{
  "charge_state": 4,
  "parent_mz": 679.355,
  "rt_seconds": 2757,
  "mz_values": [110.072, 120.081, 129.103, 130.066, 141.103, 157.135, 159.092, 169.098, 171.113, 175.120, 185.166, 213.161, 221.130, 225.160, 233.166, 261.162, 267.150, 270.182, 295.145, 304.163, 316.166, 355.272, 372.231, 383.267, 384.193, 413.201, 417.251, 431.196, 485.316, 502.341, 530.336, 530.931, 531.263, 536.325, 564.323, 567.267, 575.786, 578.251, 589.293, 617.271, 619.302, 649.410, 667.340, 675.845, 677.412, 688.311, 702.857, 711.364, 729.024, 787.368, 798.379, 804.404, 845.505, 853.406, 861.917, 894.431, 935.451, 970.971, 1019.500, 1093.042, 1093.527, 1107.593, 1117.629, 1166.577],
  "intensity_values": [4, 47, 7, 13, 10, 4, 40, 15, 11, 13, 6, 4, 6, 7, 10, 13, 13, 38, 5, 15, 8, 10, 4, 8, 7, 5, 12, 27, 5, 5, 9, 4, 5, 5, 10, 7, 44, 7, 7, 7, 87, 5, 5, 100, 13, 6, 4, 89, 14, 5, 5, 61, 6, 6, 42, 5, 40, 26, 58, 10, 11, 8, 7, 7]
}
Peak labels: {"y1 +R": 175.120, "y2 +E": 304.163, "y9^2": 575.786, "y9^3": 384.193, "y10^2 +S": 619.302, "y10^3": 413.201, "y11^2 +I": 675.845, "y12^2 +A": 711.364, "y13^2 +W": 804.404, "y14^2 +D": 861.917, "y15^2 +F": 935.451, "y16^2 +A": 970.971, "y17^2 +P": 1019.500, "y18^2 +F": 1093.042, "y18^3": 729.024, "y19^2 +F": 1166.577, "b2 +LG": 171.113, "b3 +V": 270.182, "b4 +I": 383.267, "b5 +F": 530.336, "b6 +F": 677.412, "b10": 1107.593, "y6-NH3": 798.379, "y9-NH3^2": 567.267, "y12-NH3^2": 702.857, "y14-NH3^2": 853.406, "a4": 355.272, "a5": 502.341, "a6": 649.410, "internal-PA-CO": 141.103, "internal-PA": 169.098, "internal-VI-CO": 185.166, "internal-VI": 213.161, "internal-IF-CO": 233.166, "internal-IF": 261.162, "internal-FF-CO": 267.150, "internal-FF": 295.145, "internal-FPA": 316.166, "internal-GVIF": 417.251, "internal-PAFD": 431.196, "internal-PAFDW": 617.271, "internal-PAFDWA": 688.311, "imm. H": 110.072, "imm. F": 120.081, "imm. W": 159.092}
Peptide call: LGVIFFPAFDWAISPTHPEREER 0.99
Modifications: none | Molecular formula: C128H184N32O34 | Bond coverage: 15 of 22 | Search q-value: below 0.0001 | From protein: Histone deacetylase family protein (DVU_2139, Q72A58) | Location: 8-30 | Precursor neutral mass: 2713.391 Da

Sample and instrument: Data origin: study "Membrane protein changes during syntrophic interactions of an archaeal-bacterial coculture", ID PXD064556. The study's record names Nitratidesulfovibrio vulgaris str. Hildenborough and Methanococcus maripaludis S2. Sample details: material: whole cells; medium: CCMA medium, anaerobic, 37 °C; time: stationary phase. The digest was prepared with trypsin. Instrument: Orbitrap Exploris 480; fragmentation: HCD.